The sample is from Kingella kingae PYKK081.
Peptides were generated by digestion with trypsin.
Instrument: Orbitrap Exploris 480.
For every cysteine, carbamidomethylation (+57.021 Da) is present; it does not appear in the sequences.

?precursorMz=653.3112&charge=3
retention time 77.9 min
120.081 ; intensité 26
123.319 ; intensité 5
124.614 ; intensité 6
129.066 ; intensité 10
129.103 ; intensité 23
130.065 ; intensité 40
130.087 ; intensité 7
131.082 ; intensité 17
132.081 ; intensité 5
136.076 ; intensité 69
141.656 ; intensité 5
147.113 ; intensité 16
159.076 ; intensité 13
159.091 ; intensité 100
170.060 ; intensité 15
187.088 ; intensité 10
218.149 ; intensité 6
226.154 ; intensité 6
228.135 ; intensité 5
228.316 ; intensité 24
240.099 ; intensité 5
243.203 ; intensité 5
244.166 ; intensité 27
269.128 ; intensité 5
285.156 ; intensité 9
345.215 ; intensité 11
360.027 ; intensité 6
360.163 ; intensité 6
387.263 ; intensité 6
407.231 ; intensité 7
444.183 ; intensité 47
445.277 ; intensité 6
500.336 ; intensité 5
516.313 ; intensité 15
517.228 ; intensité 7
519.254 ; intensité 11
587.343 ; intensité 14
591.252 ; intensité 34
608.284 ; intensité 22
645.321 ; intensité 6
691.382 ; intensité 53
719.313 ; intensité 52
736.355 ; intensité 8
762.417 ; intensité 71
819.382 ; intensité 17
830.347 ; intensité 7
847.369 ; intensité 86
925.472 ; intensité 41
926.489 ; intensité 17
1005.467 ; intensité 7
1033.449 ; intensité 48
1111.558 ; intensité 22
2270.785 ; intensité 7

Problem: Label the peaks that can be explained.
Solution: [(120.081, "imm F"), (129.066, "internal-AG"), (129.103, "y1-H2O"), (130.087, "y1-NH3"), (136.076, "imm Y"), (147.113, "y1"), (159.091, "imm W"), (226.154, "y2-H2O"), (228.135, "internal-LN"), (244.166, "y2"), (285.156, "internal-GLN"), (360.163, "b6^2"), (407.231, "y3"), (444.183, "b4"), (517.228, "b8^2"), (591.252, "b5"), (691.382, "y6"), (719.313, "b6"), (762.417, "y7"), (830.347, "b7-NH3"), (847.369, "b7"), (925.472, "y8"), (1033.449, "b8"), (1111.558, "y9")]

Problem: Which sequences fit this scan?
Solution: RDGDFQQWYAGLNYPK
How sure: 99%

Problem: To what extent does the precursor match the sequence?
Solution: The m/z should be 653.3112 in theory, so the error is 0.0 ppm.

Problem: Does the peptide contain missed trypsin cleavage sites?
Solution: The number of missed sites is 1: after R1.

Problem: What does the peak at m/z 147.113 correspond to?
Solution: The annotation at m/z 147.113 is y1, which stands for the last residue (K), charge 1+.

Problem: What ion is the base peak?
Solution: At m/z 159.091: imm W, corresponding to the immonium ion of tryptophan.